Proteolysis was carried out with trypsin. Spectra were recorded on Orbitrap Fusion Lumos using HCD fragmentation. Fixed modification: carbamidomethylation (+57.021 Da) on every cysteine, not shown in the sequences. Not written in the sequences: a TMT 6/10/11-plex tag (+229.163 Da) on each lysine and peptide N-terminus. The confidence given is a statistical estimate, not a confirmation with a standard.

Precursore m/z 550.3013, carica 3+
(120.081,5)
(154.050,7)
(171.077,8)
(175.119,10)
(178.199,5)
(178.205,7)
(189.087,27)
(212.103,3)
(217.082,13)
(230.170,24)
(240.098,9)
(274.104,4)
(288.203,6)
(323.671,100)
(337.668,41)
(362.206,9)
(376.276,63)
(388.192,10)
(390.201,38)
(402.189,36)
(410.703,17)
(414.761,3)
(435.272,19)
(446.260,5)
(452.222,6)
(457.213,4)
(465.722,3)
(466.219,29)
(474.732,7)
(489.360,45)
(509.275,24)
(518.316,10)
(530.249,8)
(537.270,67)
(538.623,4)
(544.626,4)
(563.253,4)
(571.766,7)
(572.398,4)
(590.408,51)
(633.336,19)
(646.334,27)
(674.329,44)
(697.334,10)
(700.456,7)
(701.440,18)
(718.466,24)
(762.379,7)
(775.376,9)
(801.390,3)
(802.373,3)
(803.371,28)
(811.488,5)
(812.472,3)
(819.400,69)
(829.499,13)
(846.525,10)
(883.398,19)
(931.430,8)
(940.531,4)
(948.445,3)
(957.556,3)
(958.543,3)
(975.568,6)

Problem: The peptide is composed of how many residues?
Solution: 9 residues in total.

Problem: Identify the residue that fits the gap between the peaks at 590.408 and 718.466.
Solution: Gap: 128.058 | Match: glutamine (Q) | Residue mass: 128.059

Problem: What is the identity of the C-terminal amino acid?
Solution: K = lysine.

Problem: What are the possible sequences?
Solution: CFHEQQTLK
Estimated probability: 0.99

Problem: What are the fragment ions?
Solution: 120.081 = immonium F | 230.170 = tag ion | 337.668 = b3++ | 362.206 = a1 | 376.276 = y1 | 390.201 = b1 | 402.189 = b4++ | 414.761 = y5-H2O++ | 457.213 = b5-H2O++ | 466.219 = b5++ | 489.360 = y2 | 509.275 = a2 | 530.249 = b6++ | 537.270 = b2 | 544.626 = precursor-NH3+++ | 571.766 = b7-H2O++ | 572.398 = y3-H2O | 590.408 = y3 | 646.334 = a3 | 674.329 = b3 | 700.456 = y4-H2O | 701.440 = y4-NH3 | 718.466 = y4 | 775.376 = a4 | 803.371 = b4 | 829.499 = y5-NH3 | 846.525 = y5 | 931.430 = b5 | 957.556 = y6-H2O | 958.543 = y6-NH3 | 975.568 = y6

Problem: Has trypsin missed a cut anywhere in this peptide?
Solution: No missed sites.

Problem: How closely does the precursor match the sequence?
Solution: The m/z calculates to 550.3009, so the error is +0.7 ppm.

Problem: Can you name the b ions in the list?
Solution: b1, b2, b3, b4, b5 and b6.